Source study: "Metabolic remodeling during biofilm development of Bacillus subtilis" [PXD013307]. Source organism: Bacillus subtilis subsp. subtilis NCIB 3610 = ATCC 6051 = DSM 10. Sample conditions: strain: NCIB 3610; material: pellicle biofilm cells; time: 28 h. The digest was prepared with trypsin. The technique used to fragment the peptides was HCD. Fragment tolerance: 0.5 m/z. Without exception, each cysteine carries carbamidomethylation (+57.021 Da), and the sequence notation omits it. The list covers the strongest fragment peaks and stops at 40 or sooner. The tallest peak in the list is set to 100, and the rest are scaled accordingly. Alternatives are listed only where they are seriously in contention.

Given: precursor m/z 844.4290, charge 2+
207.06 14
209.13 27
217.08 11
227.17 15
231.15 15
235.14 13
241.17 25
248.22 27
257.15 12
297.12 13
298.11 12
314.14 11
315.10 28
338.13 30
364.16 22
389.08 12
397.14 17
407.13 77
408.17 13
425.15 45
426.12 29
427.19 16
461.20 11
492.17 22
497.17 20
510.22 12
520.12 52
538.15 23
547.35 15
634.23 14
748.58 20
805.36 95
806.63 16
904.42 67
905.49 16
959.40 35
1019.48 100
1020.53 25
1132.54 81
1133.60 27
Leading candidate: EPESLLDVGNSGTTIR (99%)
Chemical formula: C70H118N20O28; Share of listed intensity explained: 53%; Bonds covered: 8 of 15; From protein: 3-phosphoshikimate 1-carboxyvinyltransferase (aroA, P20691); Protein positions: 80-95; Protein's organism: Bacillus subtilis; Neutral mass: 1686.843 Da; Order not shown by the fragments: E1-P2, E3-L5, G9-N10, G12-T13, T14-R16
Fragment assignments: 209.13 is b2-H2O, 227.17 is b2, 338.13 is b3-H2O, 389.08 is y3, 425.15 is b4-H2O, 510.22 is y10(2+), 538.15 is b5-H2O, 547.35 is y5, 634.23 is y6, 805.36 is y8, 904.42 is y9, 905.49 is y9 iso1, 1019.48 is y10, 1020.53 is y10 iso1, 1132.54 is y11, 1133.60 is y11 iso1